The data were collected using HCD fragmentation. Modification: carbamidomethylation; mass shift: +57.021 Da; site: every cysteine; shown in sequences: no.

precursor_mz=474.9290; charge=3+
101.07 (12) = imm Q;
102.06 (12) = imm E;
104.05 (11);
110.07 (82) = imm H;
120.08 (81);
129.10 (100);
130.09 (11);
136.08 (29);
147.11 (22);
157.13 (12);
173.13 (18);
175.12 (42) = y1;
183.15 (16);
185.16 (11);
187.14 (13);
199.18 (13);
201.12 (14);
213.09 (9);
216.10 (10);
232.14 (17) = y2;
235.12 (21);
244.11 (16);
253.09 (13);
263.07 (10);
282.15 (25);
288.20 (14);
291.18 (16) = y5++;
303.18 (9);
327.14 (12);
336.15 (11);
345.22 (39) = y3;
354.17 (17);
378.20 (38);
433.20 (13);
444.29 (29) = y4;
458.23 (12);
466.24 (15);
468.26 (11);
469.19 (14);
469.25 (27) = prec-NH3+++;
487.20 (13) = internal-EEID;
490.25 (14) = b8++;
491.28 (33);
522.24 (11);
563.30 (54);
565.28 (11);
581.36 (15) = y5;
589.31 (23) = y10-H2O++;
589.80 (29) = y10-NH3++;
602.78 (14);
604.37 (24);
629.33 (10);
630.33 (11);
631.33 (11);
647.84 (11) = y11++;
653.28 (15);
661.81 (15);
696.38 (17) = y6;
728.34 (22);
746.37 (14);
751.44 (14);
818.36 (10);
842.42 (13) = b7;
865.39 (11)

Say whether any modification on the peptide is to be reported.
None to report.

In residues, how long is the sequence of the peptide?
The peptide has 12 residues.

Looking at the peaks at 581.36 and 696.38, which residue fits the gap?
The spacing of 115.02 matches aspartate (D), whose residue mass is 115.03.

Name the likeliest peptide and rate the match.
KVQEEIDHVIGR
Estimated confidence: 0.99
Could also be: none

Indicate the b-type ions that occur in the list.
b7 and b8.

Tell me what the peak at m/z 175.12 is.
m/z 175.12 corresponds to y1, i.e. the last residue (R), charge 1+.